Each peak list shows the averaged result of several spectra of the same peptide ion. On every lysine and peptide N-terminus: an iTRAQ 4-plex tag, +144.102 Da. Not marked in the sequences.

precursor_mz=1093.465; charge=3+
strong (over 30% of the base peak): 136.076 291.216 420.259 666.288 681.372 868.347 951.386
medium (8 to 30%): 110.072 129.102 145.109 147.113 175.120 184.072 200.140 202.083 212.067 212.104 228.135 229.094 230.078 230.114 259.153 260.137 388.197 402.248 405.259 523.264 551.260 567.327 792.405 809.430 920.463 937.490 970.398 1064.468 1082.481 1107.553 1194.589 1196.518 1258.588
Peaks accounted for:
291.216 y1 +K
420.259 y2 +E
567.327 y3 +F
681.372 y4 +N
809.430 y5 +Q
937.490 y6 +Q
1258.588 y9 +SSM(+15.99)
260.137 b1 +D
388.197 b2 +Q
551.260 b3 +Y
666.288 b4 +D
868.347 b6 +SD
1082.481 b8 +TL
1196.518 b9 +N
402.248 y2-18
792.405 y5-17
920.463 y6-17
1107.553 y8-64
1194.589 y9-64
951.386 b7-18
1064.468 b8-18
523.264 a3
184.072 internal-NS-18
200.140 internal-LN-28
202.083 internal-NS
228.135 internal-LN
136.076 immonium Y
145.109 cleaved tag
Best match: DQYDSDTLNSEGSDDAYSSM(+15.99)QQNFEK, secure
Modifications: oxidation on M20
Backbone bonds with an ion: 14 of 25
Residues the ladder does not order: S5-D6, T7-L8, S10-Y17, S18-M20

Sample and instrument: Organism: Plasmodium falciparum. Precursors were fragmented using HCD.